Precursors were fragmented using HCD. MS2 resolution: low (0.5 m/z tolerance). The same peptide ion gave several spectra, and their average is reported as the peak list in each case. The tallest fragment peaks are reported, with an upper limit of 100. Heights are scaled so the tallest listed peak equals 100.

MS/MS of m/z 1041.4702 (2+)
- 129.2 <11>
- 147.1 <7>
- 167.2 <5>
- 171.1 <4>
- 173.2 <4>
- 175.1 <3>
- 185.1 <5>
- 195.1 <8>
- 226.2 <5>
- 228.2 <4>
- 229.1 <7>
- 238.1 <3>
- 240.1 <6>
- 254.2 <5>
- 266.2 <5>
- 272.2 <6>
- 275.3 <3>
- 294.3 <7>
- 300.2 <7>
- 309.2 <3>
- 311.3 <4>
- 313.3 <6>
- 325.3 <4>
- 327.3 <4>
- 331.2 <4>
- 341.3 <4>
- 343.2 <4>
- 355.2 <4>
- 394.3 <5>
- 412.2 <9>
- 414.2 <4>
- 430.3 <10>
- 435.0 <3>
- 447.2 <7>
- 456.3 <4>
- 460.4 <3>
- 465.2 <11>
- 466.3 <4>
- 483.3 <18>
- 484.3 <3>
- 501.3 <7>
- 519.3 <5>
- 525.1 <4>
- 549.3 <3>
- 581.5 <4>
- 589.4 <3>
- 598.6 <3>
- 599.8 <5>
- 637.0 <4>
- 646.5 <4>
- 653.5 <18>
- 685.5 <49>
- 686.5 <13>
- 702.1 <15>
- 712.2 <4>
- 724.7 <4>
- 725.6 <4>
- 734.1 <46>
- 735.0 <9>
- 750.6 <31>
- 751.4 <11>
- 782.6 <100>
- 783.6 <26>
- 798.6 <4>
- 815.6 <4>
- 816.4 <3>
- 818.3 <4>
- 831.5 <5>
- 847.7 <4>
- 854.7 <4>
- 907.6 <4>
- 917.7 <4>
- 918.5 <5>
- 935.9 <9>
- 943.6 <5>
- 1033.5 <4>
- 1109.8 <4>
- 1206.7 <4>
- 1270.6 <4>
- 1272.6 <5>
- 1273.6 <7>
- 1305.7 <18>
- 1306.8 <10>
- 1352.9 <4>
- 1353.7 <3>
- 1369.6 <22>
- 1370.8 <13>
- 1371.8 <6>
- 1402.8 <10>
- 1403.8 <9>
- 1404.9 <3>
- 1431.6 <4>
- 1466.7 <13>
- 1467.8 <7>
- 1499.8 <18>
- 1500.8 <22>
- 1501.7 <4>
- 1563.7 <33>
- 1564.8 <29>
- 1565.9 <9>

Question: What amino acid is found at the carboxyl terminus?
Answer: Lysine (K)

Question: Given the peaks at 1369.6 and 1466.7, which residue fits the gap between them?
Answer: Here the gap is 97.1, a match for proline (P) with its residue mass of 97.1.

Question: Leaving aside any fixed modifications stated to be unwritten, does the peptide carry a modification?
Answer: The answer is yes: oxidation on M17.

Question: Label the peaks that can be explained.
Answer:
y1	147.1
y2	294.3
y7	831.5
y8	918.5
y9	1033.5
y12	1272.6
y13	1369.6
y13^2	685.5
y14	1466.7
y14^2	734.1
y15	1563.7
y15^2	782.6
b6	519.3
b10	907.6
y1-H2O	129.2
b3-H2O	228.2
b5-H2O	430.3
b6-H2O	501.3
y13 13C	1370.8
y14 13C	1467.8
y15 13C	1564.8

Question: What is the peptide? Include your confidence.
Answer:
1. ASSTTAPPPPAADSSSM(+15.99)SEFK, probability 99%

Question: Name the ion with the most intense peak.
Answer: Ion y15^2 is the peak at m/z 782.6: the last 15 residues (PPPPAADSSSMSEFK), charge 2+.

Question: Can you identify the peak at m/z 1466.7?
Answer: The peak at m/z 1466.7 is assigned to y14, which represents the last 14 residues (PPPAADSSSMSEFK), charge 1+.

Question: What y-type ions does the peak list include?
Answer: y1, y2, y7, y8, y9, y12, y13, y14 and y15.

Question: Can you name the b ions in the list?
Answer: b6 and b10.